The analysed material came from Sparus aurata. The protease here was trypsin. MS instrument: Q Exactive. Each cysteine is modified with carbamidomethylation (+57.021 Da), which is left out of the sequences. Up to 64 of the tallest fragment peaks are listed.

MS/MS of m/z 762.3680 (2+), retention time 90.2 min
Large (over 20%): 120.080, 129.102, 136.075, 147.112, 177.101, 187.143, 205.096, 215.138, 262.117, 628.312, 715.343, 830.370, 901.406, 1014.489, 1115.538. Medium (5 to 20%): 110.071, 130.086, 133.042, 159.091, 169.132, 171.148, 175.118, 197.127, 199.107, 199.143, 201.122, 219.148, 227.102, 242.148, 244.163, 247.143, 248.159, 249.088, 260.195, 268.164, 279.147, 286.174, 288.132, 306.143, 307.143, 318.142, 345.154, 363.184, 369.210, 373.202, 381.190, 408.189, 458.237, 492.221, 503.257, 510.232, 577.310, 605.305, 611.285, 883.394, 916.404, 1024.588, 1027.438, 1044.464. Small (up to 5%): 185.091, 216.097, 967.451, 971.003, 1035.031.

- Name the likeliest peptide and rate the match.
  GFGFTIADSPGGGGQR [99%]

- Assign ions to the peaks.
  imm(F) (120.080), y1+ (175.118), a2+ (177.101), int SP (185.091), int TI-CO (187.143), int TI-H2O (197.127), b2+ (205.096), int TI (215.138), b3+ (262.117), int TIA-H2O (268.164), int TIA (286.174), int GFT-H2O (288.132), int GFT (306.143), b5-H2O+ (492.221), b5+ (510.232), b6-H2O+ (605.305), y7-NH3+ (611.285), y7+ (628.312), y8+ (715.343), y9+ (830.370), y10-H2O+ (883.394), y10+ (901.406), y11+ (1014.489), y12+ (1115.538)

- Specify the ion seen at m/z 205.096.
  m/z 205.096 is identified as b2+, representing the first 2 residues (GF), charge 1+.

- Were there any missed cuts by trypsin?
  None were missed.

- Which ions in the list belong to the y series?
  y1, y7, y8, y9, y10, y11 and y12.